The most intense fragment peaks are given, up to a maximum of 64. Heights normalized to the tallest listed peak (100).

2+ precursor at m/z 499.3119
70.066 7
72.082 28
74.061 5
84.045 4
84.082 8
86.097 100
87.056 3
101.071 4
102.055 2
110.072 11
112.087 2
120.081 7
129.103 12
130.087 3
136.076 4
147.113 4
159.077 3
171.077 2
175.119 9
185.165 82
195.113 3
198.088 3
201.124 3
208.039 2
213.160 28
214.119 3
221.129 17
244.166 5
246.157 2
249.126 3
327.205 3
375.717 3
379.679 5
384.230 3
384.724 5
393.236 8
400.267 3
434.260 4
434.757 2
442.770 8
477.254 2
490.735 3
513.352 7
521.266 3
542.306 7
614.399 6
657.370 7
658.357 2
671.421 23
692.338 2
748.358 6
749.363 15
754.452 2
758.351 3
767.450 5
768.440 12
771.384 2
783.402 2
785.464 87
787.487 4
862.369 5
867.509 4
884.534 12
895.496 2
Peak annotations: y_1+ at 147.113, y_2+ at 244.166, y_3+ at 400.267, y_4+ at 513.352, y_5+ at 614.399, y_6+ at 671.421, y_7+ at 785.464, y_7++ at 393.236, y_8+ at 884.534, y_8++ at 442.770, b_2+ at 213.160, b_3+ at 327.205, b_7+ at 754.452, y_1-H2O+ at 129.103, y_1-NH3+ at 130.087, y_7-H2O+ at 767.450, y_7-NH3+ at 768.440, y_7-NH3++ at 384.724, y_8-NH3+ at 867.509, y_8-NH3++ at 434.260, a_2+ at 185.165, GT internal at 159.077, VN internal at 214.119, P immonium at 70.066, V immonium at 72.082, T immonium at 74.061, K-NH3 immonium at 84.082, L/I immonium at 86.097, N immonium at 87.056, R-NH3 immonium at 112.087
Possible peptides:
1. IVNGTLRPK (confidence 99%)
Mods: none; Chemical formula: C44H80N14O12; Precursor error: +1.2 ppm; Explained intensity: 76%; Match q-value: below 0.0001; Measured neutral mass: 996.609 Da; Order not shown by the fragments: none

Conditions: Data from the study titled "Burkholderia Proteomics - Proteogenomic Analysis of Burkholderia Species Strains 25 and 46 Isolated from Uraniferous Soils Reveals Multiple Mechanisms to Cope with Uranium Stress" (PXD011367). Sample: Burkholderia sp. H5.7(2011). Experimental condition: strain: SRS-46; genome: SAMN08567954; material: cells; treatment: untreated (no uranium); dose: 0 µM uranium; time: 1 day; medium: 4 M medium with 0.04% yeast extract. enzyme=trypsin. Note that the instrument was Q Exactive.